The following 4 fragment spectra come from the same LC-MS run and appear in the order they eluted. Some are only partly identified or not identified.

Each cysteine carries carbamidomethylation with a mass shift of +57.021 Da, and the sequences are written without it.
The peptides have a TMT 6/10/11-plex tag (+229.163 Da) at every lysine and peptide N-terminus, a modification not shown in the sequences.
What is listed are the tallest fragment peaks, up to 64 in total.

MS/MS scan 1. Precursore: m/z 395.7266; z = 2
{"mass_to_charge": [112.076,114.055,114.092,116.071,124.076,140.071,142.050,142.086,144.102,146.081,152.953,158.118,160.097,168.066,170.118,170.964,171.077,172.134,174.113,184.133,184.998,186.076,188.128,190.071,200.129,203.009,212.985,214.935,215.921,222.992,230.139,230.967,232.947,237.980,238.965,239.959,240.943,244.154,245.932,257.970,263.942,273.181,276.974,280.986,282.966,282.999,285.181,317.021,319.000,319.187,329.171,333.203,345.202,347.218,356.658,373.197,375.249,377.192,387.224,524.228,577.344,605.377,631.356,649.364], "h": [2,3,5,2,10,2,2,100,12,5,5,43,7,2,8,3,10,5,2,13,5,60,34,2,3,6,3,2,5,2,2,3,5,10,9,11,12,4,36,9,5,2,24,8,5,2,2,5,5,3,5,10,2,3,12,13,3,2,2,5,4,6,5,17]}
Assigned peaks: no ion series assigned
Putative IDs: not identified

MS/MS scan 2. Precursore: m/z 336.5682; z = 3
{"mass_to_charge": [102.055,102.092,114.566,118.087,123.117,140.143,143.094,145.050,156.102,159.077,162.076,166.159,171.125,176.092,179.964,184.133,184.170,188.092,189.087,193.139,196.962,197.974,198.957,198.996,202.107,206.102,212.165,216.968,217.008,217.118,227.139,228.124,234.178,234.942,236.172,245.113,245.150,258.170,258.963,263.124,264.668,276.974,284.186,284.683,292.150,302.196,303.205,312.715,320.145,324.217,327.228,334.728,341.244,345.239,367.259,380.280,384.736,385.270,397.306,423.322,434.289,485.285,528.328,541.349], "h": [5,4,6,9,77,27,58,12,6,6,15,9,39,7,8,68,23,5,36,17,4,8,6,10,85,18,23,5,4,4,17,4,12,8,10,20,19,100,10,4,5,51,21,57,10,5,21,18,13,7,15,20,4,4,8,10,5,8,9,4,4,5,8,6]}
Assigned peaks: no ion series assigned
Putative IDs: unassigned

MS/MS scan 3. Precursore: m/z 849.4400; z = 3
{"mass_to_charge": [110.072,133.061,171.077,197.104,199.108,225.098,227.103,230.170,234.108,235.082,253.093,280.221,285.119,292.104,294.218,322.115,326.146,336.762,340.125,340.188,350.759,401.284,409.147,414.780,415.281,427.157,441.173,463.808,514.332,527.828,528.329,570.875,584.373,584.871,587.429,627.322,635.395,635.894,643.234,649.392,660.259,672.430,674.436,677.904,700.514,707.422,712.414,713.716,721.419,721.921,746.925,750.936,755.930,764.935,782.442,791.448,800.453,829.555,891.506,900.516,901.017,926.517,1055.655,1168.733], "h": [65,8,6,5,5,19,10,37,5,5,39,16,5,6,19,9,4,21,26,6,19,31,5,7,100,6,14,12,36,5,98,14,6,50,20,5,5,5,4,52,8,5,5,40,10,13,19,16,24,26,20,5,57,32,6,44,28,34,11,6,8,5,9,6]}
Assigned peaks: no ion series assigned
Putative IDs: no peptide assigned

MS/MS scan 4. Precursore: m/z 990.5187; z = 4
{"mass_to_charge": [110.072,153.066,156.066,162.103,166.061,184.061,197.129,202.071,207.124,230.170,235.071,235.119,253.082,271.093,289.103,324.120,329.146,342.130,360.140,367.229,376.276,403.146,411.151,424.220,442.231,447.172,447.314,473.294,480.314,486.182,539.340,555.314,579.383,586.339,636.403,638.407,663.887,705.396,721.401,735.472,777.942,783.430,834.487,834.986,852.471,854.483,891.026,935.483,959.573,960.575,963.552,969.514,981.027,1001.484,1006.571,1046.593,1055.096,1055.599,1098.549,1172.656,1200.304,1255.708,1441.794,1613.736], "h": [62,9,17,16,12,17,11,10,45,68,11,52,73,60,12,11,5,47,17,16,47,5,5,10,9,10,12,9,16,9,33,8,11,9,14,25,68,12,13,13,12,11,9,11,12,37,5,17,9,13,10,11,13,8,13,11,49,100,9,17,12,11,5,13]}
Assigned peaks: no ion series assigned
Putative IDs: not identified

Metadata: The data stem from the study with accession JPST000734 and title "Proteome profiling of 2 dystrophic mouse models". In terms of species, the sample is from Mus musculus. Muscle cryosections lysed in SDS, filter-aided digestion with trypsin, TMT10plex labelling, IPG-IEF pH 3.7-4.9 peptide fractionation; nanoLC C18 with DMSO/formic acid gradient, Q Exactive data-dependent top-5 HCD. Conditions of this sample: strain: C57BL/6 background; material: tibialis anterior muscle; health: mixed: healthy and Duchenne muscular dystrophy models; multiplexed genotypes: wild type, mdx, mdx52 (3 mice each); fraction: IEF fraction 40. Digest: trypsin. The spectra come from Q Exactive, and fragmentation was by HCD.